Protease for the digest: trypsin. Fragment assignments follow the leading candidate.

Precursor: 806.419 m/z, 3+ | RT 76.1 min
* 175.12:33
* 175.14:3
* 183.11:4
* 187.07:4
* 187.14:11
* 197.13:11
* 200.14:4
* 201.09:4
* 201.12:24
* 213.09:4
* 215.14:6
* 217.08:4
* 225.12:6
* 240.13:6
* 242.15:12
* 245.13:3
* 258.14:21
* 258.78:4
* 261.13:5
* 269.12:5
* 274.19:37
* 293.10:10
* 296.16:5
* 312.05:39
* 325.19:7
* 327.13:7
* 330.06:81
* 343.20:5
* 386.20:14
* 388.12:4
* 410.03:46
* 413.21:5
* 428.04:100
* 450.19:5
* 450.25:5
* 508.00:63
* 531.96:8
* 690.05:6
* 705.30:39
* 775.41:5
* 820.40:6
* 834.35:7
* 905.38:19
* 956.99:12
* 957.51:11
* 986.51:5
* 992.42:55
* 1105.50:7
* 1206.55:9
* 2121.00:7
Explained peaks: 705.30: y6, 834.35: y7, 905.38: y8, 992.42: y9, 1105.50: y10, 1206.55: y11, 242.15: b2, 343.20: b3, 258.14: y2-NH3, 386.20: y3-H2O, 225.12: b2-NH3, 325.19: b3-H2O
Assignment: LQTLGLTQGTVVTISAEGEDEQK (45%); alternatively LQTLGLTQGTVVTLSAEGEDEQK (45%)
Neutral mass: 2416.235 Da